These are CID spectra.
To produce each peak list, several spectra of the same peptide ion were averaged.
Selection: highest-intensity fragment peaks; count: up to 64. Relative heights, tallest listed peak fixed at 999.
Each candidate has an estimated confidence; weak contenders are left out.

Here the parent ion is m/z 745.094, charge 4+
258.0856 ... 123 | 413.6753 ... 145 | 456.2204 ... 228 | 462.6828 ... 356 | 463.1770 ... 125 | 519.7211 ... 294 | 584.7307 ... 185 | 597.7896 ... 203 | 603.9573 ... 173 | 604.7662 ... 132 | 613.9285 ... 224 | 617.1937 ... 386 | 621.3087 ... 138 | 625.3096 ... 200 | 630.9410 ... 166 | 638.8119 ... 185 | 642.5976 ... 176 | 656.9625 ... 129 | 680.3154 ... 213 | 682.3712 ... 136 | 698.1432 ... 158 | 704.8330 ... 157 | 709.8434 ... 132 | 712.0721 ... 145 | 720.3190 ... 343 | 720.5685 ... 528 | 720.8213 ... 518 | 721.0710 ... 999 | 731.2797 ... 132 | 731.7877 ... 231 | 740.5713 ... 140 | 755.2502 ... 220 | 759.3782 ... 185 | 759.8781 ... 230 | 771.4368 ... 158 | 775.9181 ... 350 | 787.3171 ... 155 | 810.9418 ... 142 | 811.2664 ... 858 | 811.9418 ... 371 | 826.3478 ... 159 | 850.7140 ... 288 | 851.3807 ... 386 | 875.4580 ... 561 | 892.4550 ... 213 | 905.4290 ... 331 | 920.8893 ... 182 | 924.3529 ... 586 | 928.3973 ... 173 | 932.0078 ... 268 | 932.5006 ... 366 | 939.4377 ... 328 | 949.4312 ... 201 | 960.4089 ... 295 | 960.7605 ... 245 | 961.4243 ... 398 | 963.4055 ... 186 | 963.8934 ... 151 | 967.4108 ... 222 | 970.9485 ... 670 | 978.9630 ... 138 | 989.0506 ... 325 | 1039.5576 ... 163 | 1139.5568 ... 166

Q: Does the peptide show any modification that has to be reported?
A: Yes. The peptide carries the following: carbamidomethylation on C3 and carbamidomethylation on C22.

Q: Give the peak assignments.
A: y25^4 M+3 (721.0710) | y7 (811.2664) | b17^2 (970.9485) | y8 (924.3529) | y25^4 M+1 (720.5685) | y25^4 M+2 (720.8213) | y5 (617.1937) | y14^2 (851.3807) | y8^2 (462.6828) | y25^4 (720.3190) | b16^2 (905.4290) | b9 (939.4377) | y22^3 (850.7140) | b14^2 M+1 (759.8781) | y17^3 (680.3154) | y16^2 (963.4055) | y10^2 (584.7307) | b12^2 (638.8119) | b14^2 (759.3782) | y16^3 (642.5976) | b16^3 (603.9573) | b11 (1139.5568) | b8 (826.3478) | y13^2 (787.3171) | y16^2 M+1 (963.8934) | b8^2 (413.6753) | parent-H2O^4 (740.5713) | y8^2 M+1 (463.1770)

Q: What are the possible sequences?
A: VPC(+57.02)AHGFGIISHQLYEMILGHC(+57.02)HGED - 0.99